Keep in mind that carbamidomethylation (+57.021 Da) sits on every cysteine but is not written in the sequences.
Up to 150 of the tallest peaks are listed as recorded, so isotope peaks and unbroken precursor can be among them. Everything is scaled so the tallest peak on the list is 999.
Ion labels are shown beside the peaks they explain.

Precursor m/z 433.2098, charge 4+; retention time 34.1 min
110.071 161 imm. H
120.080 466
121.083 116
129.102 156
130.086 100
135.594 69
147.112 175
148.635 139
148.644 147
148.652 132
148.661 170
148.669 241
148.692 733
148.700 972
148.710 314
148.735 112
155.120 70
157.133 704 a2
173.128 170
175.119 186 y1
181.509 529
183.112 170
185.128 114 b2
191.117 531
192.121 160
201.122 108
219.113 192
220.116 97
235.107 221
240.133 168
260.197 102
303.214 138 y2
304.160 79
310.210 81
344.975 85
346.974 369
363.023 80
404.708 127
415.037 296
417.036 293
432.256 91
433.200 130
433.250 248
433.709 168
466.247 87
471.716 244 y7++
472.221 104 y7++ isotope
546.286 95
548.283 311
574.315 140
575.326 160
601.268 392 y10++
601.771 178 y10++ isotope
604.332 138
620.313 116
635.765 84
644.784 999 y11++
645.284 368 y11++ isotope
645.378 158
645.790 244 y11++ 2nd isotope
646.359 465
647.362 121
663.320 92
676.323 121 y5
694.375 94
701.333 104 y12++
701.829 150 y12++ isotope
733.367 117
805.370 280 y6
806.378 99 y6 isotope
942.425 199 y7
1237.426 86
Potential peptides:
  AIGSISGAMHEEDEKR 0.99
Molecular formula: C70H116N22O27S
Calculated mass: 1728.8101 Da
Error: -0.0 ppm
Backbone bonds with an ion: 9 of 15
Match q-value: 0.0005
Protein: Exportin-1 (XPO1, O14980)
Location: 500-515
Measured neutral mass: 1728.810 Da
Cleavage: one end was not made by the enzyme
Order not shown by the fragments: A1-I2, G3-S4, G7-M9, E12-E14

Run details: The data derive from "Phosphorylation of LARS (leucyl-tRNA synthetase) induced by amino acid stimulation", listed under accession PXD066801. Sampled organism(s): Homo sapiens. Recorded for this sample: strain: HEK293T; material: cells; genotype: overexpression of FLAG-tagged LARS; extract: anti-FLAG affinity purification, in-gel digest of LARS band. Proteolysis was carried out with trypsin. The mass spectrometer was Orbitrap Eclipse.